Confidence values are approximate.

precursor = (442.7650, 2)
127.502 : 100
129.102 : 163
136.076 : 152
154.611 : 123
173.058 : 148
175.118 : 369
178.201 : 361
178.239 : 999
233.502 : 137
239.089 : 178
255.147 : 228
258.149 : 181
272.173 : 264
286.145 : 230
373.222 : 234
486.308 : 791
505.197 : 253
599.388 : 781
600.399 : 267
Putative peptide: DGLLITPR
Match confidence: 0.99
Modifications: none | Elemental formula: C39H69N11O12 | Precursor error: +3.1 ppm | Matched intensity: 54% | Backbone bonds with an ion: 6 of 7 | Neutral mass: 883.515 Da | Residues the ladder does not order: D1-G2
Labelled peaks: b2 (173.058), y1 (175.118), y2-NH3 (255.147), a3 (258.149), y2 (272.173), b3 (286.145), y3 (373.222), y4 (486.308), y5 (599.388)

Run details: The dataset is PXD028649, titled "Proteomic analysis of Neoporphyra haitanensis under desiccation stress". Species: Pyropia haitanensis. Sample conditions: material: thalli; treatment: hydrated (control). The enzyme used for digestion was trypsin. The fragmentation method was HCD, and the measurements were made on Orbitrap Fusion Lumos.